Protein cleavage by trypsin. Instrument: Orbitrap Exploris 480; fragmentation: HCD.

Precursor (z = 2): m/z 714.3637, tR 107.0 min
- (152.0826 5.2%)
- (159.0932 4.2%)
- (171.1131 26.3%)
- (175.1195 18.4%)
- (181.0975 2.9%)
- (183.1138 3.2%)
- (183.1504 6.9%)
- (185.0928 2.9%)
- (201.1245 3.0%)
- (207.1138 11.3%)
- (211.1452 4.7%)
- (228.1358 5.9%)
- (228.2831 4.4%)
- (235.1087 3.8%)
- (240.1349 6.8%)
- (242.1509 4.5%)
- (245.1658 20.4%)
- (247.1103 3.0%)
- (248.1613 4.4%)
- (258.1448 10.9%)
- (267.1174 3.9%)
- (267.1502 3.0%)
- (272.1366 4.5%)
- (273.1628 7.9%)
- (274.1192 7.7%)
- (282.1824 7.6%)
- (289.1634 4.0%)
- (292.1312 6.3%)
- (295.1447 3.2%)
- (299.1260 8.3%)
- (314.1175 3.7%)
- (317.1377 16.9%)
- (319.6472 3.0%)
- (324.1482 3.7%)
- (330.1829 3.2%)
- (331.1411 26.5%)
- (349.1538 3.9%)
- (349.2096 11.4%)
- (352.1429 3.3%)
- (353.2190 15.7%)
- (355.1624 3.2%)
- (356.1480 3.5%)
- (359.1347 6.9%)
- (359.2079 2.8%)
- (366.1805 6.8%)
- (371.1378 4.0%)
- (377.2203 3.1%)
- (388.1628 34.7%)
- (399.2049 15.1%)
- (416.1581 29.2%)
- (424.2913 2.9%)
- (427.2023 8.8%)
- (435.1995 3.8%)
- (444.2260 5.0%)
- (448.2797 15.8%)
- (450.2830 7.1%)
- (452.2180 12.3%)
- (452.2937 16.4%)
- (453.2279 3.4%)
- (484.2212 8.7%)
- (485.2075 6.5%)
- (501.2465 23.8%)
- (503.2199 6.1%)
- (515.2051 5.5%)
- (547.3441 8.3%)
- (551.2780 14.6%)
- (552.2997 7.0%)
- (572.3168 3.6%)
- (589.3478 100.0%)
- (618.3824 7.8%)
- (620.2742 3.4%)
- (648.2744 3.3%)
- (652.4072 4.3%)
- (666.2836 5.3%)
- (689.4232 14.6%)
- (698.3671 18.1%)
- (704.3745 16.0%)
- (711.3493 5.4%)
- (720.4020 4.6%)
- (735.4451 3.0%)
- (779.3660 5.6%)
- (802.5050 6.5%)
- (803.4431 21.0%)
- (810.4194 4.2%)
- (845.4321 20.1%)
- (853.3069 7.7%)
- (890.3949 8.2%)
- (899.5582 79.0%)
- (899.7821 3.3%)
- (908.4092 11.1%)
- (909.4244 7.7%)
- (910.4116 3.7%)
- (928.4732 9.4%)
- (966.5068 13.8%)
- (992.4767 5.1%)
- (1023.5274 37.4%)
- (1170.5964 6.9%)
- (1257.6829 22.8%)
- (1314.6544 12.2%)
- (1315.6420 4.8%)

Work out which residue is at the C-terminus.
The residue is arginine (R).

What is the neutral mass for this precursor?
Subtract 1.00728 from the m/z and multiply the result by 2: 1426.713 Da.

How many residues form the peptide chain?
The peptide has 13 residues.

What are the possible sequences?
IGSFGYVDPFGIR
Reliability: 90%
Runners-up: none found

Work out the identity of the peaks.
171.1131 = b2; 175.1195 = y1; 240.1349 = b3-H2O; 258.1448 = b3; 274.1192 = internal-GSF-H2O; 292.1312 = internal-GSF; 349.1538 = internal-GSFG; 444.2260 = b5-H2O; 572.3168 = y5-NH3; 589.3478 = y5; 704.3745 = y6; 803.4431 = y7; 966.5068 = y8; 1023.5274 = y9; 1170.5964 = y10; 1314.6544 = y12

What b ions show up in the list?
b2 and b3.